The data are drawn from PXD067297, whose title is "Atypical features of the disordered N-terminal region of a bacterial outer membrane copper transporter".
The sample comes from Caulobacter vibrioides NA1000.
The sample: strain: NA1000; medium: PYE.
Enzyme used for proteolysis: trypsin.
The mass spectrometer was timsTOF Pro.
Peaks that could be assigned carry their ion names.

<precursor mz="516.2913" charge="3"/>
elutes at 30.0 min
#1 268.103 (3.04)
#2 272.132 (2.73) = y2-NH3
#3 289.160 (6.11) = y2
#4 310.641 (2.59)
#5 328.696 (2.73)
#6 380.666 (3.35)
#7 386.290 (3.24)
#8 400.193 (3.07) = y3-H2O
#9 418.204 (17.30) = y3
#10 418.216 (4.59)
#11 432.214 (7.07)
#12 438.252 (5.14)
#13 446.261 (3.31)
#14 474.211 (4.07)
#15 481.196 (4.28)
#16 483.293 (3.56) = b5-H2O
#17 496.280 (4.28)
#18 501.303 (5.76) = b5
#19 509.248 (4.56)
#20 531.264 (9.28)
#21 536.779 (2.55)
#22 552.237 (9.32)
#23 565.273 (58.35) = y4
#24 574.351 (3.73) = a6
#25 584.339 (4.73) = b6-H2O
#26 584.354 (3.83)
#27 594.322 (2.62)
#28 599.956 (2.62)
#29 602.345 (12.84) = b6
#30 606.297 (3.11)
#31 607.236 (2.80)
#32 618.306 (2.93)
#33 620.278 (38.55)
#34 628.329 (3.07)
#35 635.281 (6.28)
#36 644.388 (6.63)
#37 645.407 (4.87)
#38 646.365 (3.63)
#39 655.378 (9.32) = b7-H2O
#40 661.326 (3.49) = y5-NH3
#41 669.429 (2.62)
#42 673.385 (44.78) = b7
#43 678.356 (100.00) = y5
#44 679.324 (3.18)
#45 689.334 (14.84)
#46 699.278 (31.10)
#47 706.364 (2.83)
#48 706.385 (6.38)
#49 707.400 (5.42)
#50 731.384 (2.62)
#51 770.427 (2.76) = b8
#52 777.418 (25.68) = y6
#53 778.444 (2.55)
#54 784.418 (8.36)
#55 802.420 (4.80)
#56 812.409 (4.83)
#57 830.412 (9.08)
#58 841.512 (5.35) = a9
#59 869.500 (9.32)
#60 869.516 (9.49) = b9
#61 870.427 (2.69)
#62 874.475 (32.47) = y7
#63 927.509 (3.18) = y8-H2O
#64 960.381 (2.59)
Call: KIASTTAPVIFENR (confidence 0.99)
Modified residues: none; Matched intensity: 57%; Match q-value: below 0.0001; Protein's organism: Caulobacter vibrioides; Precursor neutral mass: 1545.852 Da; Order not shown by the fragments: K1-T5, N13-R14